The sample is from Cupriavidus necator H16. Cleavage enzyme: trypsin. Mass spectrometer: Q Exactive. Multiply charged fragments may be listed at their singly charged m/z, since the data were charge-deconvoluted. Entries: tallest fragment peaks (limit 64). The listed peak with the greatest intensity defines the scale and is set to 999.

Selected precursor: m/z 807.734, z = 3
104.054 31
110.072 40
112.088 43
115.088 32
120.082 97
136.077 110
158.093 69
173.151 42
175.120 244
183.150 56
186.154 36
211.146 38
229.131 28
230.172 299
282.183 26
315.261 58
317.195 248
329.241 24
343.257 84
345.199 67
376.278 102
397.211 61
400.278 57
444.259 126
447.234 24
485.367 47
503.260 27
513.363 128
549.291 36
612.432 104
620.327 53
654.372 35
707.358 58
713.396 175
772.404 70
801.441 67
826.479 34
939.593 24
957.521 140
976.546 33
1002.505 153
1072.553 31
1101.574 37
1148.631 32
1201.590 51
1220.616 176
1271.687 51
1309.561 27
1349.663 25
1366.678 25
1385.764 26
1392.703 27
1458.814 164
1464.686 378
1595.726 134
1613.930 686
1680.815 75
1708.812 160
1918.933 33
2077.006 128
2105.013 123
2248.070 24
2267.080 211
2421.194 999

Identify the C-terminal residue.
R (arginine).

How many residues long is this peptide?
Residues: 20.

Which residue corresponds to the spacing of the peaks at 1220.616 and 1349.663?
A gap of 129.047 fits glutamate (E), residue mass 129.043.

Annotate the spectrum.
y1 +R (175.120), y3 +AA (317.195), y5 +AD (503.260), y7 +PL (713.396), y8 +L (826.479), y9 +M (957.521), y10 +D (1072.553), y11 +E (1201.590), y19 (2077.006), b1 +[TMT6plex]-D (345.199), b3 +GF (549.291), b4 +A (620.327), b5 +S (707.358), b7 +LR (976.546), b9 +ED (1220.616), b10 +E (1349.663), b11 +D (1464.686), b12 +M (1595.726), b13 +L (1708.812), b15 +PL (1918.933), b17 +AD (2105.013), y1-17 (158.093), y2-17 (229.131), a13 (1680.815), p (2421.194), PLA internal (282.183), PLAD internal (397.211), imm(M) (104.054), imm(R-17) (112.088), imm(F) (120.082), whole tag (230.172)

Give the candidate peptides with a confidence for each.
[TMT6plex]-DGFASLREDEDMLPLADAAR 99%

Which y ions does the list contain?
y1, y3, y5, y7, y8, y9, y10, y11 and y19.

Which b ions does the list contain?
b1, b3, b4, b5, b7, b9, b10, b11, b12, b13, b15 and b17.

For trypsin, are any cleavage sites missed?
1: after R7.